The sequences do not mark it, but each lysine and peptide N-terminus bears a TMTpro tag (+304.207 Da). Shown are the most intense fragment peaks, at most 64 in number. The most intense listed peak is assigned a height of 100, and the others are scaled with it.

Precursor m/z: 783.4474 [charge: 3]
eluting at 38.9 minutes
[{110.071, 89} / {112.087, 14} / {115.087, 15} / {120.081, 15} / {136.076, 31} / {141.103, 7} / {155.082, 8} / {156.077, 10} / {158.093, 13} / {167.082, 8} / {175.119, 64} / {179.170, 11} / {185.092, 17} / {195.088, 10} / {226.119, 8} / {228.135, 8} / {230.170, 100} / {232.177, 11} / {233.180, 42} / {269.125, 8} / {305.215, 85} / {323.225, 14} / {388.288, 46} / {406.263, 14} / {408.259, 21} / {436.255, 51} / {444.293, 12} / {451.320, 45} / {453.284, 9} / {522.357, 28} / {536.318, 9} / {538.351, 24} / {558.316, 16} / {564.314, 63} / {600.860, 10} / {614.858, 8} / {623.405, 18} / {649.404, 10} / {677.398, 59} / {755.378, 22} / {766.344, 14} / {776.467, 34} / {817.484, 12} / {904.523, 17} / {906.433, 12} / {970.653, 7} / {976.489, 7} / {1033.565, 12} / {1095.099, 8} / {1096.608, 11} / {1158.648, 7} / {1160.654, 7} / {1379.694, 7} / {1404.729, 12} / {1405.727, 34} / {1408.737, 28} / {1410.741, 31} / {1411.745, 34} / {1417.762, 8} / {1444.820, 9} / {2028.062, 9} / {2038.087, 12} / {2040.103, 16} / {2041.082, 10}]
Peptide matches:
1. MQLVQESEEKKS	99%
Mods: only the fixed ones
Formula: C83[13C]21H177N19[15N]6O32S
Theoretical neutral mass: 2347.3239 Da
Precursor mass error: -1.5 ppm
Cleavages seen: 8 of 11
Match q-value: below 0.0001
Residues whose order the peaks leave open: S7-E9, K11-S12
Annotation:
- 305.215: cleaved tag
- 564.314: b2
- 677.398: b3
- 436.255: b1
- 776.467: b4
- 538.351: y2
- 408.259: a1
- 904.523: b5
- 1033.565: b6
- 649.404: a3
- 536.318: a2
- 1444.820: y7
- 970.653: y3

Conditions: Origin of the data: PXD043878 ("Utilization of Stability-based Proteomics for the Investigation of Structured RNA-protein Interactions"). Species sampled: Homo sapiens. Conditions of this sample: strain: LNCaP; material: nuclear lysate. The digest was prepared with trypsin. The fragmentation method was HCD, and the measurements were made on Orbitrap Exploris 480.